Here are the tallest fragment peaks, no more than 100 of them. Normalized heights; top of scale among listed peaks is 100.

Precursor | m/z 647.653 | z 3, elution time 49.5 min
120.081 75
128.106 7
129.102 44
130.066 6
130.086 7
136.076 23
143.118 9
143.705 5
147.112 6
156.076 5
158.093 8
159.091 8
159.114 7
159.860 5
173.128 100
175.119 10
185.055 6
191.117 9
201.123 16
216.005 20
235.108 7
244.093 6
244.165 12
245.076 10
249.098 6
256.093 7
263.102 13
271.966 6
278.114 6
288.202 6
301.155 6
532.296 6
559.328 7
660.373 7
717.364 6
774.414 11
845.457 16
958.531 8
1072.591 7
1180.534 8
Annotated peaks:
147.112: y1
559.328: y4
660.373: y5
774.414: y6
845.457: y7
958.531: y8
1072.591: y9
201.123: b2
129.102: y1-H2O
130.086: y1-NH3
173.128: a2
235.108: FD-CO internal
244.093: EN internal
245.076: DE internal
263.102: FD internal
120.081: imm. F
136.076: imm. Y
Peptide: SLFDENYNLANTQQRK
Est. probability: 99%
Modified residues: none
Elemental formula: C83H129N25O29
Matched intensity: 68%
Cleavages seen: 8 of 15
Observed mass: 1939.937 Da
Order not shown by the fragments: S1-L2, F3-Y7, Q13-R15

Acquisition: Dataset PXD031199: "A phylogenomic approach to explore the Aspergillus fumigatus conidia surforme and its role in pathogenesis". Sample conditions: material: conidial surface peptides (trypsin shaving); medium: potato dextrose agar. The proteins were cleaved with trypsin. Recorded on Q Exactive HF.